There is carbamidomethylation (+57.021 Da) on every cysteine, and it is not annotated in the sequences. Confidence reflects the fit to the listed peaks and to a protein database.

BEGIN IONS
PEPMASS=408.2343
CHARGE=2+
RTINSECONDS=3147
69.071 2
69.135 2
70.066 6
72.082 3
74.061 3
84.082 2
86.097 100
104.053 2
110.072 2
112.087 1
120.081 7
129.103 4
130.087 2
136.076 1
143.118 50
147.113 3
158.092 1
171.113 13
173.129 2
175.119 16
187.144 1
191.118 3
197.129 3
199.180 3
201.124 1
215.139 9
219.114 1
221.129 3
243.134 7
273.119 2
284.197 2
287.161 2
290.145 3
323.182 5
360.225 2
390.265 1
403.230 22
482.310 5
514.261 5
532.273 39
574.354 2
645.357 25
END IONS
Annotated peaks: immonium L/I at 86.097 | immonium R-NH3 at 112.087 | a2+ at 143.118 | y1-NH3+ at 158.092 | b2+ at 171.113 | y1+ at 175.119 | int(LE-CO) at 215.139 | int(LE) at 243.134 | b3+ at 284.197 | y5++ at 323.182 | y3+ at 403.230 | y4-H2O+ at 514.261 | y4+ at 532.273 | y5+ at 645.357
Sequence: IGLEDLR [60%]; or IGLELDR [10%]; or anything else [30%]
The peaks leave doubt about the order of one residue pair.

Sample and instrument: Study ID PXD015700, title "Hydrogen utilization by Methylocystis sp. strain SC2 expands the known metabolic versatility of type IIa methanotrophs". Material from Methylocystis hydrogenophila was analysed. The sample: strain: SC2; material: cells. Digested with trypsin. The experiment used Q Exactive as its mass spectrometer.